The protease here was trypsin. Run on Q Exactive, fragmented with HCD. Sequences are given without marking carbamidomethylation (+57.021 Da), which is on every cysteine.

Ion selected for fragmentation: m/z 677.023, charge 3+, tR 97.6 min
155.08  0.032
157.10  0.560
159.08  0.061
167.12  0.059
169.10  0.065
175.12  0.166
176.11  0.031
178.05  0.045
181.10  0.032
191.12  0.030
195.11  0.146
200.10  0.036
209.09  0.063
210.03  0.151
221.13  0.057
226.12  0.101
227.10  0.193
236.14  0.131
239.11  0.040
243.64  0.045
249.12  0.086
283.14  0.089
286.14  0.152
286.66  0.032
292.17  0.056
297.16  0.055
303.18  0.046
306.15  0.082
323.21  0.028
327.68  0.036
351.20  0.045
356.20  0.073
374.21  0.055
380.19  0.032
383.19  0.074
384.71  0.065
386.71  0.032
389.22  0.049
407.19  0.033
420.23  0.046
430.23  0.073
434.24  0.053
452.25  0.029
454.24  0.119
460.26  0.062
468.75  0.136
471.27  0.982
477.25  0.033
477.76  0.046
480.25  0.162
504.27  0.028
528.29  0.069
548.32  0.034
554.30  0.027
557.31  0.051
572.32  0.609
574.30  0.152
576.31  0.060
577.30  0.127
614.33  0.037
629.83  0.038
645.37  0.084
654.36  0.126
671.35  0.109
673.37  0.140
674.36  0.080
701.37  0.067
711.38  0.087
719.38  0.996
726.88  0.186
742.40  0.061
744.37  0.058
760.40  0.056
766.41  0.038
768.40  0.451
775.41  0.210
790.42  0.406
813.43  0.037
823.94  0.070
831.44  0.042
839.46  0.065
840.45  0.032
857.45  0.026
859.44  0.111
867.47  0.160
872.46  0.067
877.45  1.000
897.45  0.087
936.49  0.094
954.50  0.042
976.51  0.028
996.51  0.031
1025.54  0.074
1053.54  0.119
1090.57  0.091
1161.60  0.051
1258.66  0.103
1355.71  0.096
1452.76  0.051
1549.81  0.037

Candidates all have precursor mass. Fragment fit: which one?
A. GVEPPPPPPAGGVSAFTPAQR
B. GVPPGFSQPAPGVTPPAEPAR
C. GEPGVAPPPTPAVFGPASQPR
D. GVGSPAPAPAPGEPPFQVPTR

Option A. Matched b and y ions stand at 30 for A, 3 for B, 5 for C and 4 for D.

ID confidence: very high
Assigned peaks:
* 877.45 = y_8
* 719.38 = y_6
* 471.27 = y_4
* 572.32 = y_5
* 157.10 = b_2
* 790.42 = y_7
* 775.41 = y_16²⁺
* 227.10 = int(EP)
* 726.88 = y_15²⁺
* 175.12 = y_1
* 480.25 = b_5
* 286.14 = b_3
* 195.11 = int(PP)
* 236.14 = y_4²⁺
* 577.30 = b_6
* 1053.54 = b_12
* 454.24 = y_4-NH3
* 859.44 = y_8-H2O
* 671.35 = precursor-NH3³⁺
* 1258.66 = y_13
* 226.12 = int(PAG)
* 1355.71 = y_14
* 1090.57 = y_11
* 283.14 = int(PAGG)
* 249.12 = int(FT)
* 306.15 = int(SAF)
* 674.36 = b_7
* 383.19 = b_4
* 1025.54 = a_12
* 430.23 = y_8-H2O²⁺
* 823.94 = y_17²⁺
* 872.46 = y_18²⁺
* 701.37 = y_6-H2O
* 169.10 = int(PA)
* 209.09 = int(EP-H2O)
* 460.26 = int(PPPPA)
* 159.08 = int(SA)
* 167.12 = int(PP-CO)
* 221.13 = int(FT-CO)
* 292.17 = int(PPP)
* 374.21 = y_3
* 297.16 = int(PAQ)
* 557.31 = int(PPPPPA)
* 1452.76 = y_15
* 1161.60 = y_12
* 389.22 = int(PPPP)
* 420.23 = int(PPPAG)
* 303.18 = y_2
* 629.83 = y_13²⁺
* 766.41 = y_16-H2O²⁺
* 1549.81 = y_16
* 200.10 = int(AQ)
* 477.25 = int(PPPAGG)
* 407.19 = int(SAFT)
* 386.71 = y_7-H2O²⁺
* 380.19 = int(PPAGG)
* 286.66 = y_5²⁺
* 996.51 = b_11
* 452.25 = a_5
* 976.51 = y_9
* 554.30 = y_5-H2O